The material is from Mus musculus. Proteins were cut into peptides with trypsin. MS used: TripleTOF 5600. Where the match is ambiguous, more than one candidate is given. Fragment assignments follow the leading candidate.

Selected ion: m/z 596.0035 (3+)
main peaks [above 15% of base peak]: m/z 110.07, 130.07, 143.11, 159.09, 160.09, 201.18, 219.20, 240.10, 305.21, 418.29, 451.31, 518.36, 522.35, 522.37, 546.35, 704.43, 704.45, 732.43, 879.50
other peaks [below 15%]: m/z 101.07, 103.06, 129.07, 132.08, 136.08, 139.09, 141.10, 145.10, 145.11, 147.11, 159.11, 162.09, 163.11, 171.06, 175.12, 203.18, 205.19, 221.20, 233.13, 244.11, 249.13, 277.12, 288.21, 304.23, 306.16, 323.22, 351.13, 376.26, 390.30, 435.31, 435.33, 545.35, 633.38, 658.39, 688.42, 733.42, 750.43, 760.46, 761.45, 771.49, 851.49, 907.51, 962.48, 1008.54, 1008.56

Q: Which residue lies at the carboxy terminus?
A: Lysine (K).

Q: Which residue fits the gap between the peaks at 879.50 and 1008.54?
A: gap=129.04; residue=glutamate (E); residue mass=129.04

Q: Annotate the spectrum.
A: 546.35 = b2 | 418.29 = b1 | 451.31 = y1 | 732.43 = b3 | 159.09 = imm(W) | 522.35 = y2 | 704.43 = a3 | 305.21 = intact tag | 879.50 = b4 | 518.36 = a2 | 390.30 = a1 | 633.38 = y3-NH3 | 1008.54 = b5 | 761.45 = y4-NH3 | 277.12 = internal FE | 907.51 = y5 | 760.46 = y4-H2O

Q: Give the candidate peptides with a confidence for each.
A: [+304.2054]-LQWFEQQAK[+304.2054]
Conf.: 99%

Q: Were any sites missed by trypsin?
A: It has none.

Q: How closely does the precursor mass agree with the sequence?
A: By calculation the m/z is 596.0084, which means an error of -8.3 ppm.